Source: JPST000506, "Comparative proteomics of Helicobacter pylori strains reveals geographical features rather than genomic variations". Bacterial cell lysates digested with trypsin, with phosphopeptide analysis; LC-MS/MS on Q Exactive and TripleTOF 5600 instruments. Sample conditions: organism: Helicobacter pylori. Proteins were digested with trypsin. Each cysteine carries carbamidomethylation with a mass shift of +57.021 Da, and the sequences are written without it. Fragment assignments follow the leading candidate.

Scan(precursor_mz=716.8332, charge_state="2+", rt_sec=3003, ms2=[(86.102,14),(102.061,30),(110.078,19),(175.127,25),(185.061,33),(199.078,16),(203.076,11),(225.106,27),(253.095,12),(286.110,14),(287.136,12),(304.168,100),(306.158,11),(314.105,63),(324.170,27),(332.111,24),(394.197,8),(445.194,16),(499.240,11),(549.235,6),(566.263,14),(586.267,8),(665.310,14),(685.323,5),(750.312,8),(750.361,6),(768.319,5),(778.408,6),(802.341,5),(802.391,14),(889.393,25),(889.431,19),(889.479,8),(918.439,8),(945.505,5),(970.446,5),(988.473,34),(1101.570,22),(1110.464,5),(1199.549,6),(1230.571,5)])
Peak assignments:
| m/z | ion |
|---|---|
| 304.168 | y2 +ER |
| 566.263 | y4 +FD |
| 665.310 | y5 +V |
| 802.391 | y6 +H |
| 889.431 | y7 +S |
| 988.473 | y8 +V |
| 1101.570 | y9 +L |
| 1230.571 | y10 +E |
| 332.111 | b3 +DSE |
| 445.194 | b4 +L |
| 287.136 | y2-NH3 |
| 549.235 | y4-NH3 |
| 970.446 | y8-H2O |
| 185.061 | b2-H2O |
| 314.105 | b3-H2O |
| 750.361 | b7-H2O |
| 306.158 | VSH-H2O internal |
| 324.170 | VSH internal |
| 499.240 | HVFD internal |
First choice: DSELVSHVFDER
Chance of being right: 99%
Modifications: none
Share of listed intensity explained: 62%
Backbone bonds with an ion: 8 of 11
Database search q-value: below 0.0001
From protein: Phosphoenolpyruvate synthase (ppsA, P56070)
Location: 725-736
Species: Helicobacter pylori
Measured neutral mass: 1431.652 Da